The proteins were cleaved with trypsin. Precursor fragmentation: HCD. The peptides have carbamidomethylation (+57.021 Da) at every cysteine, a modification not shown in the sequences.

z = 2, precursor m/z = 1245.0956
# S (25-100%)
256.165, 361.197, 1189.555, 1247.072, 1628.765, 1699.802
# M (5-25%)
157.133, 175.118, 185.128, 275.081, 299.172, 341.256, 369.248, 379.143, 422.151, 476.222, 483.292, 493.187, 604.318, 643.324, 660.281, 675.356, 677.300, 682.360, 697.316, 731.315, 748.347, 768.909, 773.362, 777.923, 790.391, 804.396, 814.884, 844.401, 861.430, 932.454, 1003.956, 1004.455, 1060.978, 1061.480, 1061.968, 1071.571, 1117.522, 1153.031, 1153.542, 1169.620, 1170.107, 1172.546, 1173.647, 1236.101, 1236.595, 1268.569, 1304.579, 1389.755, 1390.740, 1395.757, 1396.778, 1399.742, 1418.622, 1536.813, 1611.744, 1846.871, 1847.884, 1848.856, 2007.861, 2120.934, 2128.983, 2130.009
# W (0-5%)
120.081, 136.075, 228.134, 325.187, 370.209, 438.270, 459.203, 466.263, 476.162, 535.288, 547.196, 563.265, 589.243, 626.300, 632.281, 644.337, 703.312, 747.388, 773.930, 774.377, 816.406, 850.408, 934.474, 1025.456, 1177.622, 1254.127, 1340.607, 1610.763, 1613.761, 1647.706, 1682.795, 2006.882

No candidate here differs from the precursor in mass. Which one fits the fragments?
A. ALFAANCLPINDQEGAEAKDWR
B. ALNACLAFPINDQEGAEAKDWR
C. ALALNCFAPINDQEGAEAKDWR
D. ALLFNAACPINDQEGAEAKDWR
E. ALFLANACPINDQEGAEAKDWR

Answer C: ALALNCFAPINDQEGAEAKDWR. b and y ion matches: 18 for A, 21 for B, 30 for C, 17 for D and 17 for E.

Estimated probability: 0.99
Annotation: 1628.77 [y14] | 361.20 [y2] | 256.17 [b3] | 1189.56 [y10] | 1699.80 [y15] | 932.45 [y8] | 675.36 [y5] | 185.13 [b2] | 1061.48 [y18^2+ M+1] | 476.22 [y3] | 1236.60 [precursor-17^2+] | 1153.54 [y20^2+ M+1] | 1418.62 [y12] | 175.12 [y1] | 861.43 [b8] | 844.40 [b8-17] | 1847.88 [y16 M+1] | 1611.74 [y14-17] | 483.29 [b5] | 1846.87 [y16] | 1004.46 [y17^2+ M+1] | 157.13 [a2] | 1304.58 [y11] | 493.19 [NCFA internal] | 604.32 [y4] | 814.88 [y14^2+] | 773.36 [b7-17] | 1153.03 [y20^2+] | 804.40 [y6] | 369.25 [b4] | 643.32 [b6] | 1060.98 [y18^2+] | 1117.52 [y19^2+] | 422.15 [NCF internal] | 1172.55 [y10-17] | 2128.98 [b20] | 275.08 [NC internal] | 299.17 [ALN internal] | 697.32 [PINDQE internal] | 790.39 [b7] | 2120.93 [y18] | 341.26 [a4] | 1236.10 [precursor-18^2+] | 1003.96 [y17^2+] | 379.14 [CFA internal] | 1071.57 [b10] | 120.08 [imm F] | 850.41 [y15^2+] | 2006.88 [y17] | 466.26 [b5-17] | 459.20 [y3-17] | 228.13 [LN internal] | 325.19 [PIN internal] | 1610.76 [y14-18] | 626.30 [b6-17]